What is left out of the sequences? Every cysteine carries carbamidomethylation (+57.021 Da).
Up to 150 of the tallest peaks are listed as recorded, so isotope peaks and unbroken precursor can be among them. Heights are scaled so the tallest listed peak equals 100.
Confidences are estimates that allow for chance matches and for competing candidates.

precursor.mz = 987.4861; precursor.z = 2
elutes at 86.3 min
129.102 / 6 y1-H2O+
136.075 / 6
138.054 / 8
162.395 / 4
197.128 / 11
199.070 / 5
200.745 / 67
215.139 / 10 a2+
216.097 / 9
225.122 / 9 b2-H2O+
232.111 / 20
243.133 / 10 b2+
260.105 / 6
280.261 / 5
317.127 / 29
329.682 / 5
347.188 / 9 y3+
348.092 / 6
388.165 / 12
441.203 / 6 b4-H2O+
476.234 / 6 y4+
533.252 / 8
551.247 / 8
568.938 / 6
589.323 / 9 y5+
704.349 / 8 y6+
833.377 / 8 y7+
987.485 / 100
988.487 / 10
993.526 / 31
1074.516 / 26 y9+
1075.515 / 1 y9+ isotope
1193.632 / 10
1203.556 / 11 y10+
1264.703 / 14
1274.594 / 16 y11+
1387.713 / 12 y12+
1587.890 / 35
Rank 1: ELESQLAELQEDLEAEK
How sure: 99%
Chemical formula: C83H136N20O35 | Calculated mass: 1972.9477 Da | Error: +5.0 ppm | Bonds covered: 10 of 16 | Species: Apis mellifera | Neutral mass: 1972.958 Da
Another precursor seems to contribute: CVGAPLIASLPHLLGAEEK (2+), giving b2+ 260.105, b3+ 317.127, y5+ 533.252, y9+ 993.526, y15+ 1587.890

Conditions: This sample is of Apis mellifera origin. Protein cleavage by trypsin. The experiment used Q Exactive as its mass spectrometer.